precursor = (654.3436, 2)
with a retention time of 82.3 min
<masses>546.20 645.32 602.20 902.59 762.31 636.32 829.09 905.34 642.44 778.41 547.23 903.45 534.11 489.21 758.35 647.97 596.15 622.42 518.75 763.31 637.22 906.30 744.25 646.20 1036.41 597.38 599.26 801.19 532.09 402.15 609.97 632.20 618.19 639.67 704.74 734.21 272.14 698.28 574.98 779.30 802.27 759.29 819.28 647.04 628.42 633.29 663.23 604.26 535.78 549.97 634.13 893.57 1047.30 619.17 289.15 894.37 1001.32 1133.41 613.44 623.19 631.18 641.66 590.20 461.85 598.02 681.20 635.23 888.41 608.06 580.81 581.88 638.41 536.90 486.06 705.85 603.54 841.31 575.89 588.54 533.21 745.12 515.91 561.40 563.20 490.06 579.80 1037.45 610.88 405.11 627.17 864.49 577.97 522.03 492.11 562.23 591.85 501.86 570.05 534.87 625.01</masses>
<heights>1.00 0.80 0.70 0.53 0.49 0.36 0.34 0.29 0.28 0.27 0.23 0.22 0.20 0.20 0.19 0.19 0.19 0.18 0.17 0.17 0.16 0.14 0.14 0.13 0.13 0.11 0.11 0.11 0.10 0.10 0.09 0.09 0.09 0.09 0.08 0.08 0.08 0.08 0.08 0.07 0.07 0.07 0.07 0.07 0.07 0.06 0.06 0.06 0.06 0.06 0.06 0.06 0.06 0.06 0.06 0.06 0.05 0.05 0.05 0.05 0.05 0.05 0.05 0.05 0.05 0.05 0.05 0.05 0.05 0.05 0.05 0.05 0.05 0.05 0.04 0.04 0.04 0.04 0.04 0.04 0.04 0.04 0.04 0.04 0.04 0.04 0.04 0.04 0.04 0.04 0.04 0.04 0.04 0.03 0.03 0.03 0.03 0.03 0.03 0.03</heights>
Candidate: TGLMM(ox)LVGSINR [98%]
Modifications: oxidation on M5
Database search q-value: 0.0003
Protein match: Type II NADH:quinone oxidoreductase (ndh, P00393)
Species: Escherichia coli
Residues whose order the peaks leave open: T1-L3
Peak labels: {"y2": 289.15, "y3": 402.15, "y4": 489.21, "y4+i": 490.06, "y9²⁺": 518.75, "b5-H2O": 532.09, "b5-H2O+i": 533.21, "y5": 546.20, "y5+i": 547.23, "b6": 663.23, "b7-H2O": 744.25, "b7-H2O+i": 745.12, "y7": 758.35, "y7+i": 759.29, "b7": 762.31, "b7+i": 763.31, "b8": 819.28, "y8": 905.34, "y9": 1036.41, "y9+i": 1037.45, "b11": 1133.41}

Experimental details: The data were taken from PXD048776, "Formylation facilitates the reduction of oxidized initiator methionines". Sample: Escherichia coli. The study asks how formylation or acetylation of initiator methionines affects their oxidation and their enzymatic reduction by methionine sulfoxide reductases. These two runs appear to be in vitro assays of a formylated MobB N-terminal substrate reduced by MsrA or by MsrB. Recorded for this sample: method: C18 nanoLC, Orbitrap Fusion Lumos, positive mode, DDA CID. Enzymatic digestion was performed using trypsin. Fragmentation was done with CID. Low-resolution MS/MS; allow 0.5 m/z on fragment masses.